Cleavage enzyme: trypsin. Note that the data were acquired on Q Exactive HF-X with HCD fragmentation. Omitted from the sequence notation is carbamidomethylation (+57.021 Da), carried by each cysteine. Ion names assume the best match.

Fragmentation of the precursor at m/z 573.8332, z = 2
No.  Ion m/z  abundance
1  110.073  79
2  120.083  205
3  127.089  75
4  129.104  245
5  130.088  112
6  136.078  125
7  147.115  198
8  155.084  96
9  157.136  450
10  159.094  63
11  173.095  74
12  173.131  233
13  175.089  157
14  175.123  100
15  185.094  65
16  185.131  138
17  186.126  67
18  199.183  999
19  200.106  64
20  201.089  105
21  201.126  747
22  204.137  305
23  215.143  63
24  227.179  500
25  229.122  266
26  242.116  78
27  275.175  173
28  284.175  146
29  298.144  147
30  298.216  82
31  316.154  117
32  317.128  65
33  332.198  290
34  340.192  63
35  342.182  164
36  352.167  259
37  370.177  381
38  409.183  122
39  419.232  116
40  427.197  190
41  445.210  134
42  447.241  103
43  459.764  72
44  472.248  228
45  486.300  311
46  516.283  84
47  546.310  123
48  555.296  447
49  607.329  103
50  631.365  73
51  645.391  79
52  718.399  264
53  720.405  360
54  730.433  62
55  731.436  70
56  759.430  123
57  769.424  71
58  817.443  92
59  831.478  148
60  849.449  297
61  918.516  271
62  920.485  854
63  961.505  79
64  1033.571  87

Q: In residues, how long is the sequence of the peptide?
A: 10 amino acid residues.

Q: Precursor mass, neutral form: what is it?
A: Applying (m/z − 1.00728) × 2 yields 1145.652 Da.

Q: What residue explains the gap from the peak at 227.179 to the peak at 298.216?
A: gap=71.037; residue=alanine (A); residue mass=71.037

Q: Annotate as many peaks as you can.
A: y1 +K (147.12), y4 +PIE (486.30), y6 +FS (720.41), y7 +E (849.45), y8 +A (920.49), y9 +L (1033.57), b2 +LL (227.18), b3 +A (298.22), y1-H2O (129.10), y1-NH3 (130.09), a2 (199.18), internal PIE (340.19), F immonium (120.08)

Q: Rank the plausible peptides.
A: LLAEFSPIEK
Probability: 99%

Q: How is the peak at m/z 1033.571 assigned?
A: The ion y9 gives the peak at m/z 1033.571; it corresponds to the last 9 residues (LAEFSPIEK), charge 1+.

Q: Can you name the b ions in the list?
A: b2 and b3.